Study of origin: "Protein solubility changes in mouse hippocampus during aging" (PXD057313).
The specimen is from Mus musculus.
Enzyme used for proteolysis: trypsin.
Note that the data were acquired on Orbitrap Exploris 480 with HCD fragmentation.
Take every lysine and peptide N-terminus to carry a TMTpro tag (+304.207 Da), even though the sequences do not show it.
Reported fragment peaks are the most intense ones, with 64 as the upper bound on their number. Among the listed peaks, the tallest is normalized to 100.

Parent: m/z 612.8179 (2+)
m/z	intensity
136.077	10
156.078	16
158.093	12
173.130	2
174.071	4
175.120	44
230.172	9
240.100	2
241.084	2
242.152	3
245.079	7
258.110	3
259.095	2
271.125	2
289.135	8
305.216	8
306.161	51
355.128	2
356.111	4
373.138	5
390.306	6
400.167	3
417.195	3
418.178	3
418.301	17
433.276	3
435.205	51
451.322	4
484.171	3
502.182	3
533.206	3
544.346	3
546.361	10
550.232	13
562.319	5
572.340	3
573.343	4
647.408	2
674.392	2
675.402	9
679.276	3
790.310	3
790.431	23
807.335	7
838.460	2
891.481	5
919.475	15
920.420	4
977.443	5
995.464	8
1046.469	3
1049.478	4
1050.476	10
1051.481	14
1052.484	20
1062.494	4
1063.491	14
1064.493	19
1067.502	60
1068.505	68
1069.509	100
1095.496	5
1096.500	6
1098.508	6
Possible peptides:
1) LQEDEMR (0.99)
Modifications: only the fixed ones; Precursor error: +5.8 ppm; Matched intensity: 41%; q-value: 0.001; Protein match: UBX domain-containing protein 1 (Ubxn1, Q922Y1); Precursor neutral mass: 1223.621 Da; Order not fixed by the main ion series: none
Matched peaks:
mz,ion
175.120,y1
306.161,y2
435.205,y3
550.232,y4
679.276,y5
807.335,y6
418.301,b1
546.361,b2
675.402,b3
790.431,b4
919.475,b5
158.093,y1-NH3
289.135,y2-NH3
417.195,y3-H2O
418.178,y3-NH3
533.206,y4-NH3
790.310,y6-NH3
390.306,a1
647.408,a3
891.481,a5
355.128,int QED-H2O
373.138,int QED
502.182,int QEDE
305.216,whole tag